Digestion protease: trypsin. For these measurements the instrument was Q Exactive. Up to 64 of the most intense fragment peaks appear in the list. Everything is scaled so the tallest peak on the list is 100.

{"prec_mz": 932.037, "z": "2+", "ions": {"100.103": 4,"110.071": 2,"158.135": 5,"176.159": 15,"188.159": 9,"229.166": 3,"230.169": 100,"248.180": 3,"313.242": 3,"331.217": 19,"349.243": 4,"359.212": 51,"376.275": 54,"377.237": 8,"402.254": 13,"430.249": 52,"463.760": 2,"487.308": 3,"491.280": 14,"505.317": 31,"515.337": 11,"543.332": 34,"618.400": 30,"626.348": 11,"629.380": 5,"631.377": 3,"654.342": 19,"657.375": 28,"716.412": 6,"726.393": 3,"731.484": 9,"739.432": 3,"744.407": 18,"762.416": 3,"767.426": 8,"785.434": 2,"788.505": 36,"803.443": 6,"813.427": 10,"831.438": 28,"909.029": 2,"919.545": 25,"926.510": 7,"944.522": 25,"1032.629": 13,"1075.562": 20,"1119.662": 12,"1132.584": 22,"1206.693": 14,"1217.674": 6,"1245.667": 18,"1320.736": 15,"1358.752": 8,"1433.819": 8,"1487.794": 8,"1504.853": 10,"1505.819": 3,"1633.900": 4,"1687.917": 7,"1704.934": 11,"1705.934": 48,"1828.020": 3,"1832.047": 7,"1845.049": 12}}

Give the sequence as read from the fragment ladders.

Precursor m/z 932.037 at 2+ works out to 1862.059 Da neutral mass.

y ladder, read from the C-terminal end, beginning with water plus a proton (19.018):
y1 376.275: +357.257 = K(+229.16)
y2 505.317: +129.042 = E
y3 618.400: +113.083 = L/I
y4 731.484: +113.084 = L/I
y5 788.505: +57.021 = G
y6 919.545: +131.040 = M
y7 1032.629: +113.084 = L/I
y8 1119.662: +87.033 = S
y9 1206.693: +87.031 = S
y10 1320.736: +114.043 = N
y11 1433.819: +113.083 = L/I
y12 1504.853: +71.034 = A
Subtract the last y ion from the whole peptide (MH+): 358.21 = E with the terminal +229.16

b ladder (N-terminus first), start = proton (1.007):
b1 359.212: +358.205 = E with the terminal +229.16
b2 430.249: +71.037 = A
b3 543.332: +113.083 = L/I
b4 657.375: +114.043 = N
b5 744.407: +87.032 = S
b6 831.438: +87.031 = S
b7 944.522: +113.084 = L/I
b8 1075.562: +131.040 = M
b9 1132.584: +57.022 = G
b10 1245.667: +113.083 = L/I
b11 1358.752: +113.085 = L/I
b12 1487.794: +129.042 = E
Gap from the last b ion to MH+ - H2O: 357.26 = K(+229.16)

matched_peptide = (+229.16)-EALNSSLMGLLEK(+229.16); calculated_mass = 1862.059 Da. The masses do not tell L from I, so that choice is not read from the ladders.

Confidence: 99%
Annotation: 376.275 [y1] | 505.317 [y2] | 618.400 [y3] | 731.484 [y4] | 788.505 [y5] | 919.545 [y6] | 1032.629 [y7] | 1119.662 [y8] | 1206.693 [y9] | 1320.736 [y10] | 1433.819 [y11] | 1504.853 [y12] | 359.212 [b1] | 430.249 [b2] | 543.332 [b3] | 657.375 [b4] | 744.407 [b5] | 831.438 [b6] | 944.522 [b7] | 1075.562 [b8] | 1132.584 [b9] | 1245.667 [b10] | 1358.752 [b11] | 1487.794 [b12] | 487.308 [y2-H2O] | 726.393 [b5-H2O] | 813.427 [b6-H2O] | 926.510 [b7-H2O] | 331.217 [a1] | 402.254 [a2] | 515.337 [a3] | 629.380 [a4] | 716.412 [a5] | 803.443 [a6] | 1217.674 [a10] | 230.169 [intact tag]